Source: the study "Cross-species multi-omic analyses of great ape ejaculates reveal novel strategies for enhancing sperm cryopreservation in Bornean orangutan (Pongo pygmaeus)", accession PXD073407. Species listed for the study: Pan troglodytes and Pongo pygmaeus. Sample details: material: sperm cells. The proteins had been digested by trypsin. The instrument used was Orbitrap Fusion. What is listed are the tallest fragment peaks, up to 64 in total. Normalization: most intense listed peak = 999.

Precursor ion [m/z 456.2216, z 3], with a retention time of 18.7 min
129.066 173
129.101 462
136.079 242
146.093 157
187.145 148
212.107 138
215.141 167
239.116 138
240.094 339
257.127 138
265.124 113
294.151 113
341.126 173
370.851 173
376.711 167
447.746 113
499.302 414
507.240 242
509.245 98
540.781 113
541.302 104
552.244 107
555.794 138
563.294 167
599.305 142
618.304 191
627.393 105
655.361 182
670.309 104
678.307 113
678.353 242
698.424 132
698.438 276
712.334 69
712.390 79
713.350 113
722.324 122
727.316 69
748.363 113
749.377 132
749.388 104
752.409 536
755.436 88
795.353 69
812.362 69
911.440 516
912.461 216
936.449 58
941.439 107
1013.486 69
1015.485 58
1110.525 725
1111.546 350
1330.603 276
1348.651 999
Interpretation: QQPTC(+57.02)PHELTR
Confidence: probable
PTMs: carbamidomethylation on C5 | Chemical formula: C56H91N19O19S | Precursor mass error: -2.2 ppm | Matched intensity: 25% | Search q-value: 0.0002 | Protein match: Cilia and flagella associated protein 77 (CFAP77, A0A2I3SLB8) | Position in protein: 144-154 | Taxon: Pan troglodytes | Precursor neutral mass: 1365.643 Da | Residues whose order the peaks leave open: T4-C5, H7-R11
Peak identities:
ion	m/z
y5	655.361
y6	752.409
y6²⁺	376.711
y8	1013.486
y8²⁺	507.240
y9	1110.525
y9³⁺	370.851
b2	257.127
b2-H2O	239.116
b2-NH3	240.094